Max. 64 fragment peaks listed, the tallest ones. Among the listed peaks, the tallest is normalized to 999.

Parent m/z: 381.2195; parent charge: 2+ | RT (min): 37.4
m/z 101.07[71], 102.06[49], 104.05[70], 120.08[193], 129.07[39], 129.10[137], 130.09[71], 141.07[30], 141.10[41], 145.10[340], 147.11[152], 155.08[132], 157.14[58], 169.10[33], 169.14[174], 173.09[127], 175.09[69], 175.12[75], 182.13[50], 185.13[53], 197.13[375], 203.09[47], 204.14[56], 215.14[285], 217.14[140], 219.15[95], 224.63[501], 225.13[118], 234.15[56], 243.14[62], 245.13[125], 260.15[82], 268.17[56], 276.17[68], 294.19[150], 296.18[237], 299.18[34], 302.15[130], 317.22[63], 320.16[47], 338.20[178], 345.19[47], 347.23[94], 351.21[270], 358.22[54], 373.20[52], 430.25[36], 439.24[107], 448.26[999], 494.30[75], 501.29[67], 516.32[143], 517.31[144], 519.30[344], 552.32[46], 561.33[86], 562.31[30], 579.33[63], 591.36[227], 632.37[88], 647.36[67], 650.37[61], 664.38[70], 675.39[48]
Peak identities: 147.11 = y1, 294.19 = y2, 351.21 = y3, 448.26 = y4, 224.63 = y4++, 519.30 = y5, 260.15 = y5++, 243.14 = b2, 129.10 = y1-H2O, 130.09 = y1-NH3, 276.17 = y2-H2O, 430.25 = y4-H2O, 225.13 = b2-H2O, 102.06 = a1, 215.14 = a2, 141.10 = int(AP-CO), 155.08 = int(PG), 157.14 = int(LA-CO), 169.10 = int(AP), 185.13 = int(LA), 302.15 = int(PGF), 373.20 = int(APGF), 120.08 = Imm-F
Putative peptide: ELAPGFK [0.99]
Calculated mass: 760.4119 Da
Error: +16.4 ppm
Species: Brochothrix thermosphacta
Measured neutral mass: 760.424 Da
Residues the ladder does not order: E1-L2

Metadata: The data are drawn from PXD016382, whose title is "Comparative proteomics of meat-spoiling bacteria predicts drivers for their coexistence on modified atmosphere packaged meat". Conditions of this sample: material: bacterial cells; medium: meat simulation medium; time: exponential growth phase. Proteins were proteolysed with trypsin. Tandem mass spectra were obtained on Q Exactive HF-X by means of HCD fragmentation.